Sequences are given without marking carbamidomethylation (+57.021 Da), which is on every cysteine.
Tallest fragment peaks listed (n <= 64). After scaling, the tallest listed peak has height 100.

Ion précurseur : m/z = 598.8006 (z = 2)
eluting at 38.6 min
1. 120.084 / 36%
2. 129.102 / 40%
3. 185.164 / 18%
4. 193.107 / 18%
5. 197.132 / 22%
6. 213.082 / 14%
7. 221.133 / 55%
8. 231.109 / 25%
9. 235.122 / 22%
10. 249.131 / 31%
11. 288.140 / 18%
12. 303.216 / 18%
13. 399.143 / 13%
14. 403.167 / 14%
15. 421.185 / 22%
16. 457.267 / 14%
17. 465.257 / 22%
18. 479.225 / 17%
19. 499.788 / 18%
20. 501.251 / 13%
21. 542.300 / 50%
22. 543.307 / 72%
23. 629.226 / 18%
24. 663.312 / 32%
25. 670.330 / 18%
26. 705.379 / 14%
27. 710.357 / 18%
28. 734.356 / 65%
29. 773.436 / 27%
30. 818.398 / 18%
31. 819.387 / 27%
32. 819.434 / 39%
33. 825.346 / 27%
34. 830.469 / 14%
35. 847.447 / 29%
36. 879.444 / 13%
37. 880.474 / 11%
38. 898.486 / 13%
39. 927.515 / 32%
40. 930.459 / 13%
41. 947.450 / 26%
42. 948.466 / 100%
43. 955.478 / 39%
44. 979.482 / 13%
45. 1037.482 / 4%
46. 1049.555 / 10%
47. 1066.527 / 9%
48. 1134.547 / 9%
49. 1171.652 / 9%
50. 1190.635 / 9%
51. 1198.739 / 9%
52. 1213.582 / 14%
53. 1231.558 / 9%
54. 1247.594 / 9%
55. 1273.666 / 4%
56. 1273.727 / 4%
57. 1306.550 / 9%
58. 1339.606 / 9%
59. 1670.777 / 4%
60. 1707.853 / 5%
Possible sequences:
* FTTLAEICGGK (confidence 99%)
PTMs: only the fixed ones | Formula: C52H85N13O17S | Calculated monoisotopic mass: 1195.5907 Da | Share of listed intensity explained: 30% | Bond coverage: 5 of 10 | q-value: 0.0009 | Order taken from the database: F1-T2, E6-I7, C8-K11
Peak assignments: 421.19 is y(4); 663.31 is y(6); 734.36 is y(7); 847.45 is y(8); 948.47 is y(9); 129.10 is y(1)-H2O; 930.46 is y(9)-H2O; 231.11 is b(2)-H2O; 221.13 is a(2); 403.17 is int EIC

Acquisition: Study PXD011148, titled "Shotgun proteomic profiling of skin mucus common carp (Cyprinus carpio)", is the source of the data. The sample analysed here came from Cyprinus carpio. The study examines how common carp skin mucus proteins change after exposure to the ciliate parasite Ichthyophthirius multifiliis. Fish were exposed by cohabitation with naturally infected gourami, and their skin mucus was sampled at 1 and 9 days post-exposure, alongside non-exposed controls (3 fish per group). Sample conditions: material: skin mucus; treatment: Ichthyophthirius multifiliis exposure by cohabitation; time: 1 day post-exposure; group: exposed 1 day. Protein cleavage by trypsin. The mass spectrometer was TripleTOF 5600.